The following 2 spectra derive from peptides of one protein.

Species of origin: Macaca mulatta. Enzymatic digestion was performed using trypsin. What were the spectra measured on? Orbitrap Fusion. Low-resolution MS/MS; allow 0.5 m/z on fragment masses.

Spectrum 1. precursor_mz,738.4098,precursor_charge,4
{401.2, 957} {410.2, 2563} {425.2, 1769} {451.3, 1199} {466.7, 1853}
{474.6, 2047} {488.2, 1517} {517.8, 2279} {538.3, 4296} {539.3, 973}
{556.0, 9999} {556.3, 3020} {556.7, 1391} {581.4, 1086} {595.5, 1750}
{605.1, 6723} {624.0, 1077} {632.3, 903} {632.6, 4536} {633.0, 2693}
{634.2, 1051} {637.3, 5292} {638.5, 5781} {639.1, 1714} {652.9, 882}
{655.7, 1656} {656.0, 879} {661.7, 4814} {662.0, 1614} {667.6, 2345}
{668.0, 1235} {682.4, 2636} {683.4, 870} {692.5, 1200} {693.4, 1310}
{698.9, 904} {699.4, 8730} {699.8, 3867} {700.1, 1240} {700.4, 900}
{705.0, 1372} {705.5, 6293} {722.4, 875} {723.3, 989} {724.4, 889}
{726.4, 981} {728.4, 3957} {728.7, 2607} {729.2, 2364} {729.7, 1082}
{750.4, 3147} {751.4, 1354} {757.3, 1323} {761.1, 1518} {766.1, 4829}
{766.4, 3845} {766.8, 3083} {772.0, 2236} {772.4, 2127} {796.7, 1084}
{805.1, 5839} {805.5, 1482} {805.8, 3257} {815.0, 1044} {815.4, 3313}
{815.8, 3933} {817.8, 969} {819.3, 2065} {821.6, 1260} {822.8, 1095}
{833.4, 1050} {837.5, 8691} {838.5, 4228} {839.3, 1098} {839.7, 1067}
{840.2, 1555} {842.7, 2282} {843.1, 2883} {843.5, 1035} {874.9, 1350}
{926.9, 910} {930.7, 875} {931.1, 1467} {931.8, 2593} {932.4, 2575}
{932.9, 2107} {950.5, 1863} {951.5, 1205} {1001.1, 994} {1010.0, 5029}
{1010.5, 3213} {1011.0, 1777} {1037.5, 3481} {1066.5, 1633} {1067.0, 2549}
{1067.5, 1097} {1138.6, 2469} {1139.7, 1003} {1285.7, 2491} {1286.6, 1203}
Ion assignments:
* 425.2 = y3
* 538.3 = y4
* 539.3 = y4 iso1
* 581.4 = b2
* 605.1 = b10+++
* 637.3 = y5
* 682.4 = b3
* 683.4 = b3 iso1
* 750.4 = y6
* 751.4 = y6 iso1
* 819.3 = b4
* 833.4 = b9++
* 837.5 = y7
* 838.5 = y7 iso1
* 950.5 = y8
* 951.5 = y8 iso1
* 1001.1 = b12++ or y15-H2O++
* 1010.0 = y15++
* 1037.5 = y9
* 1066.5 = y16++
* 1138.6 = y10
* 1139.7 = y10 iso1
* 1285.7 = y11
* 1286.6 = y11 iso1
Interpretation: (+304.21)-EFTHLGK(+304.21)EDFTSLSLVLYSR [99%]

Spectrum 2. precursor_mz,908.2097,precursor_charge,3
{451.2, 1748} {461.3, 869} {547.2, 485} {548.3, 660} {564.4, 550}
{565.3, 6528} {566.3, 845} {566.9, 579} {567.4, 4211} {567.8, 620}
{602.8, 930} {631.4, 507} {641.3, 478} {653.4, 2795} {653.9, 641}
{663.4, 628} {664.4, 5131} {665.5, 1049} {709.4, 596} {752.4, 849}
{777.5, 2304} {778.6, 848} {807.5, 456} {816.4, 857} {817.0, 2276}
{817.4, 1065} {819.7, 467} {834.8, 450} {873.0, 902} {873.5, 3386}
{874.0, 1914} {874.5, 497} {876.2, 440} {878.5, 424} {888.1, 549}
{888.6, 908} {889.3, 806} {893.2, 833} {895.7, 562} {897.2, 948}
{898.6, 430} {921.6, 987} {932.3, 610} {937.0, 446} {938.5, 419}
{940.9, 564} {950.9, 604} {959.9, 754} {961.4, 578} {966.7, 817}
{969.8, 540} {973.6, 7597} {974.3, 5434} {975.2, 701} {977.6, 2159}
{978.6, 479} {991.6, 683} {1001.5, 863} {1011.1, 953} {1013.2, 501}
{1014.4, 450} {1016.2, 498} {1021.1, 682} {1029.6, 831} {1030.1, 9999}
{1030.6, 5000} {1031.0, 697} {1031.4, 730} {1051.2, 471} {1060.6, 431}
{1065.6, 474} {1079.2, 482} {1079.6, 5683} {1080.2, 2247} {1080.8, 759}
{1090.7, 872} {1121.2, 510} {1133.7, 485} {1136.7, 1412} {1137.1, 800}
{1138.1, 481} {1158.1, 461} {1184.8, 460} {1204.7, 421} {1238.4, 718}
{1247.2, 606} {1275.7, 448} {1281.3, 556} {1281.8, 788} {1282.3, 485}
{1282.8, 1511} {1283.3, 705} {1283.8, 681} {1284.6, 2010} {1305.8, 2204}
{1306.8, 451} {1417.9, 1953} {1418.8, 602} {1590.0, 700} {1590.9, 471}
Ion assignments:
* 451.2 = y1
* 461.3 = b3++
* 548.3 = y2-NH3
* 565.3 = y2
* 566.3 = y2 iso1
* 567.4 = b5++
* 602.8 = b6++
* 653.4 = b7++
* 664.4 = y3
* 665.5 = y3 iso1
* 709.4 = y10++
* 752.4 = b9++
* 777.5 = y4
* 778.6 = y4 iso1
* 817.0 = b10++
* 873.5 = b11++
* 888.6 = y5-H2O
* 921.6 = b3
* 973.6 = b13++
* 977.6 = y6
* 978.6 = y6 iso1
* 1030.1 = b14++
* 1079.6 = b15++
* 1090.7 = y7
* 1133.7 = b5
* 1136.7 = b16++
* 1204.7 = b6
* 1305.8 = b7
* 1306.8 = b7 iso1
* 1417.9 = y10
* 1418.8 = y10 iso1
* 1590.0 = y12
* 1590.9 = y12 iso1
Interpretation: (+304.21)-AK(+304.21)LPDATPTELAELVNK(+304.21) [99%]

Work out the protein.
Vitamin D-binding protein (GC, F6WR51).

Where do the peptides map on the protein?
EFTHLGKEDFTSLSLVLYSR (47-66), AKLPDATPTELAELVNK (444-460).

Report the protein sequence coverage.
37 of 509 residues; coverage 7%.